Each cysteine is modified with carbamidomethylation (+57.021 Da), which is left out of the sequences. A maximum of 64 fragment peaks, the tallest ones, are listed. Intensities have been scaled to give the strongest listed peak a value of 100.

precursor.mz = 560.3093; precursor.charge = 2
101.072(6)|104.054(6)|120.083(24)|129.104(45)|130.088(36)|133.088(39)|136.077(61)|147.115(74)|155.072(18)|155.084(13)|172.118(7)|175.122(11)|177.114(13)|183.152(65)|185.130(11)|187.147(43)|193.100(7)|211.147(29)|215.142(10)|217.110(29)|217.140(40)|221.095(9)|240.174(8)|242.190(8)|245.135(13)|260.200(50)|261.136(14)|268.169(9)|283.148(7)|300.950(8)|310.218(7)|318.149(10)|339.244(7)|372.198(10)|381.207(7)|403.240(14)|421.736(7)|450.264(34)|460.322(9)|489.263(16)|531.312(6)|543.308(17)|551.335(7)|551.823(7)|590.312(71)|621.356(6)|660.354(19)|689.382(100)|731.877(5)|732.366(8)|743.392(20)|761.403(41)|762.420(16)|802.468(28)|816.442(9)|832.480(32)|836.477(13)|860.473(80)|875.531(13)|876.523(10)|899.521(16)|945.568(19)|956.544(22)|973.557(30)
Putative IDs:
#1 YGPIVTWQR | very strong
Modifications: none | Formula: C53H78N14O13 | Precursor mass error: +15.0 ppm | Share of listed intensity explained: 28% | Bond coverage: 7 of 8 | Precursor neutral mass: 1118.604 Da
Fragment assignments:
101.072 imm(Q)
136.077 imm(Y)
175.122 y1
193.100 a2
221.095 b2
268.169 internal GPI
310.218 internal PIV
318.149 b3
450.264 y7 2+
489.263 y3
590.312 y4
689.382 y5
802.468 y6
899.521 y7
956.544 y8

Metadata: Recorded for this sample: material: bacterial cells; medium: meat simulation medium; time: exponential growth phase. Digestion protease: trypsin. The fragmentation method was HCD, and the measurements were made on Q Exactive HF-X.